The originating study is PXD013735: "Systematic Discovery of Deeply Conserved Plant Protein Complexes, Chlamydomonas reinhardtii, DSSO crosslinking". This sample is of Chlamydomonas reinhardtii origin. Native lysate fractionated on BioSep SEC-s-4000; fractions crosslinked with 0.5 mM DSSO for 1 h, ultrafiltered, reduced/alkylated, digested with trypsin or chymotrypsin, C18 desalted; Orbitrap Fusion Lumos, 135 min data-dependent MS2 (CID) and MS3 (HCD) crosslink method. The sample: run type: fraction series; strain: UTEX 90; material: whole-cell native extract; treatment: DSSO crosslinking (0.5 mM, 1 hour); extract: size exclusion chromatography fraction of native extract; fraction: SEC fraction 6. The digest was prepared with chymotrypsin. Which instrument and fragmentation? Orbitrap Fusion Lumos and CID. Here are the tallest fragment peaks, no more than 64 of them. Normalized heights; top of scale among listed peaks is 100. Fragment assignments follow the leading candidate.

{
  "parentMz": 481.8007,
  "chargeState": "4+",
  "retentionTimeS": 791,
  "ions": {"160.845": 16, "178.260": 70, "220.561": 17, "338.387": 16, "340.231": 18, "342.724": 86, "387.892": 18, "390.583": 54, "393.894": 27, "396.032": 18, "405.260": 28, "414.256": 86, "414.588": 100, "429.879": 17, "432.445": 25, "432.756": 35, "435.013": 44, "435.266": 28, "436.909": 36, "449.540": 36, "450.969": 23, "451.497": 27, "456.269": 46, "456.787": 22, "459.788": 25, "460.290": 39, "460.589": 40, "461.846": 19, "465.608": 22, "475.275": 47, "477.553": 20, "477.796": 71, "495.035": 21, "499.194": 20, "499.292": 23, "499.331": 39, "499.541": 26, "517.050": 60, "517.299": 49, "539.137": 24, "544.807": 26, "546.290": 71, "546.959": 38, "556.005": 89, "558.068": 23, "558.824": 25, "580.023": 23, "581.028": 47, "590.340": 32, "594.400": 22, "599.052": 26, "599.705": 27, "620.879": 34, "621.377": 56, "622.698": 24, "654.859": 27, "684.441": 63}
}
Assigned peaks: y7 (684.441), y7++ (342.724), y13++ (621.377), y13+++ (414.588), b12++ (620.879), b12+++ (414.256), y5-NH3 (499.331)
Matches:
1. AIKKKNGGKFPAPAKKAVA - tentative, 60%